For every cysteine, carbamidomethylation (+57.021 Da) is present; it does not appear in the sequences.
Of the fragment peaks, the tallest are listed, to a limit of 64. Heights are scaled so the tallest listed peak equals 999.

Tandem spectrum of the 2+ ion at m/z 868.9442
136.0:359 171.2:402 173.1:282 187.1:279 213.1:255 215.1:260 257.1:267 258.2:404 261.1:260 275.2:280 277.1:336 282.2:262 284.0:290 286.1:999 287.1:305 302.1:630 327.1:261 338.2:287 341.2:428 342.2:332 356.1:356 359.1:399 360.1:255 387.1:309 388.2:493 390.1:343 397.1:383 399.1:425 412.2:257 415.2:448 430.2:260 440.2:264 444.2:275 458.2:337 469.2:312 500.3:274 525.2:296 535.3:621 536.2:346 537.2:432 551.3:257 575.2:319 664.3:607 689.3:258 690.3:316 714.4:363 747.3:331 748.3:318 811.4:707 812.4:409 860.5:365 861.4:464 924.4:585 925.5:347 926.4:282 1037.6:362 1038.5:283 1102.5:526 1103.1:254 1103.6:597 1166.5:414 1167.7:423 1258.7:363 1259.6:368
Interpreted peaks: 275.2 y2 +QK; 388.2 y3 +L; 535.3 y4 +F; 664.3 y5 +E; 811.4 y6 +M(ox); 924.4 y7 +L; 1037.6 y8 +I; 1166.5 y9 +E; 171.2 b2 +IG; 286.1 b3 +D; 415.2 b4 +E; 257.1 y2-H2O; 397.1 b4-H2O; 258.2 a3; 387.1 a4; 444.2 a5; 812.4 y6 isotope; 925.5 y7 isotope; 1038.5 y8 isotope
Leading candidate: IGDEGVEILM(ox)EFLQK
Assignment confidence: confident
PTMs: oxidation on M10 | Theoretical neutral mass: 1735.8702 Da | Precursor error: +2.1 ppm | Explained intensity: 36% | Backbone bonds with an ion: 11 of 14 | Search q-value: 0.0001 | Protein match: GUN4-like (Tery_3036, Q10ZY7) | Precursor neutral mass: 1735.874 Da | Order not fixed by the main ion series: I1-G2, G5-V6, Q14-K15

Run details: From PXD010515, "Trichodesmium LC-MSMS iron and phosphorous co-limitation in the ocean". The sample originates from Trichodesmium erythraeum IMS101. Experimental condition: strain: IMS101. Digestion of the proteins employed trypsin. The mass spectrometer was Orbitrap Fusion. Fragment tolerance: 0.5 m/z.